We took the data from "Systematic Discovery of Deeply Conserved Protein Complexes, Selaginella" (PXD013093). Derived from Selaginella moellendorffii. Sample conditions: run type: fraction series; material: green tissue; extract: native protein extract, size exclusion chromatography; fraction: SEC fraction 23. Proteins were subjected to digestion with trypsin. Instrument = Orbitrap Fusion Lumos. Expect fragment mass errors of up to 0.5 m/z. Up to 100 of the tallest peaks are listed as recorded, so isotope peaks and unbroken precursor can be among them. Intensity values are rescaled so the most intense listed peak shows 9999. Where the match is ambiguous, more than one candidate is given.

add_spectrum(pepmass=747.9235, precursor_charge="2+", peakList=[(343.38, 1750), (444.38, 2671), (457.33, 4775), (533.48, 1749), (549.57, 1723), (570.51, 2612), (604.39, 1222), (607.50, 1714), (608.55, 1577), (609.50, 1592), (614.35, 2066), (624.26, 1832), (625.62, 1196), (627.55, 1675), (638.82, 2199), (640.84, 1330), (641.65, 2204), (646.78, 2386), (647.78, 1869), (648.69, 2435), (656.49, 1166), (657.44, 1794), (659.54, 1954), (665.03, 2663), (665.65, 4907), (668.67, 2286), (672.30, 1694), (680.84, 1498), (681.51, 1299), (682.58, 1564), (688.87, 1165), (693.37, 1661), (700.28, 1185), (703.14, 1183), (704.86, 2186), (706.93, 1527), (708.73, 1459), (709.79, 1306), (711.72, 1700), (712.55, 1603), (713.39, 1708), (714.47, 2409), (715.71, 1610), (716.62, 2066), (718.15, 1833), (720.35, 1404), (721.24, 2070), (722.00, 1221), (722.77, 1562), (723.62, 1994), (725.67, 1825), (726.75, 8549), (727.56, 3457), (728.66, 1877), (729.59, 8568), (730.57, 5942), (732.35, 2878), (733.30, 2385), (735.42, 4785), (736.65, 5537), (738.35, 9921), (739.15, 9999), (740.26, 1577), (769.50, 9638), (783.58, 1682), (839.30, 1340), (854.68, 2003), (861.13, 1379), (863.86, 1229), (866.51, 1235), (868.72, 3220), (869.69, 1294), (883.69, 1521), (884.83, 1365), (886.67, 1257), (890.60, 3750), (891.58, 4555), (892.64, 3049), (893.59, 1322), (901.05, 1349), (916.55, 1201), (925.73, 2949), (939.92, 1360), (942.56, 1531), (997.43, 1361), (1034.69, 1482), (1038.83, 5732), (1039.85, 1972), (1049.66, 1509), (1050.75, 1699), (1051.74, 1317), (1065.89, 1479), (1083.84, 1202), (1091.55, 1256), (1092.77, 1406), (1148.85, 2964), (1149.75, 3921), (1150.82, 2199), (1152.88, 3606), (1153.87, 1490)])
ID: AAVVAGSAVGAALNPAR (very high)
Chemical formula: C64H111N21O20 | Mass error: +0.7 ppm | Intensity explained: 29% | Backbone bonds with an ion: 8 of 16 | Neutral mass: 1493.832 Da | Residues whose order the peaks leave open: A1-A5, G6-A8, P15-R17
Explained peaks:
m/z 739.15: precursor-H2O 2+
m/z 769.50: y8
m/z 726.75: b9
m/z 1038.83: b13
m/z 457.33: y4
m/z 1152.88: b14
m/z 727.56: b9 iso1
m/z 868.72: y9
m/z 925.73: b12
m/z 570.51: y5
m/z 641.65: y6
m/z 854.68: b11
m/z 1039.85: b13 iso1
m/z 343.38: y3
m/z 783.58: b10
m/z 627.55: b8
m/z 609.50: b8-H2O
m/z 1153.87: b14 iso1
m/z 869.69: y9 iso1
m/z 1083.84: y12